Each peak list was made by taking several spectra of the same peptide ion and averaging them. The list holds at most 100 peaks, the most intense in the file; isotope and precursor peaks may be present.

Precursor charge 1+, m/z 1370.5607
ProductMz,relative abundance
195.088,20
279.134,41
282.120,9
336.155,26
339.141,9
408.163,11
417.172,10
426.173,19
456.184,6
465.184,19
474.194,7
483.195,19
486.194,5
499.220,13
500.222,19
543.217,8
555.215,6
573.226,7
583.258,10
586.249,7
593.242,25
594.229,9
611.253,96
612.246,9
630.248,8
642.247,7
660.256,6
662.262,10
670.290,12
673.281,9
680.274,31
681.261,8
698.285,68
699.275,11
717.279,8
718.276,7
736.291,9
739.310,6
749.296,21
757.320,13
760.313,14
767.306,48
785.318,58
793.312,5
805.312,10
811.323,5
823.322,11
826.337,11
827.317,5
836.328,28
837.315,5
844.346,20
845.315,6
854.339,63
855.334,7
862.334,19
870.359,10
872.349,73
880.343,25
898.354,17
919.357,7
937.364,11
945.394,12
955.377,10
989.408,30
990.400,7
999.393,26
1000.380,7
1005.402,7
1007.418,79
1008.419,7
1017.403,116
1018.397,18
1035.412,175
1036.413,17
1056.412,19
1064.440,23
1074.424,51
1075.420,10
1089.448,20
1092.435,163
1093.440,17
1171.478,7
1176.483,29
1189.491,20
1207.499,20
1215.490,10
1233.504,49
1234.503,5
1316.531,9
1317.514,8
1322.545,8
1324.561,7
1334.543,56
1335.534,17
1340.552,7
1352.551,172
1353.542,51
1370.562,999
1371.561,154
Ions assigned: y2 +PY (279.134); y3 +G (336.155); y4 +Y (499.220); y5 +S (586.249); y6 +S (673.281); y7 +S (760.313); y9 +GQ (945.394); y11 +GS (1089.448); y12 +S (1176.483); y13 +G (1233.504); b2 +HG (195.088); b3 +S (282.120); b4 +G (339.141); b5 +S (426.173); b6 +G (483.195); b7 +Q (611.253); b8 +S (698.285); b9 +S (785.318); b10 +S (872.349); b11 +Y (1035.412); b12 +G (1092.435); b13 +P (1189.491); y8-H2O (870.359); y13-H2O (1215.490); b7-H2O (593.242); b7-NH3 (594.229); b8-H2O (680.274); b8-NH3 (681.261); b9-H2O (767.306); b10-H2O (854.339); b11-H2O (1017.403); b12-H2O (1074.424); b13-H2O (1171.478); a7 (583.258); a8 (670.290); a9 (757.320); a10 (844.346); a11 (1007.418); a12 (1064.440); precursor-H2O (1352.551); precursor (1370.562); b7 iso1 (612.246); b10-H2O iso1 (855.334); a11 iso1 (1008.419); b11-H2O iso1 (1018.397); b11 iso1 (1036.413); b12-H2O iso1 (1075.420); b12 iso1 (1093.440); y13 iso1 (1234.503); precursor-H2O iso1 (1353.542); precursor iso1 (1371.561)
Rank 1: HGSGSGQSSSYGPY
ID confidence: 99%
Modified residues: none | Elemental formula: C57H79N17O23 | Calculated monoisotopic mass: 1369.5535 Da | Bonds covered: 13 of 13 | From protein: Hornerin (HRNR, Q86YZ3) | Organism: Homo sapiens

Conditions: The material is from Homo sapiens. Fragmented using HCD.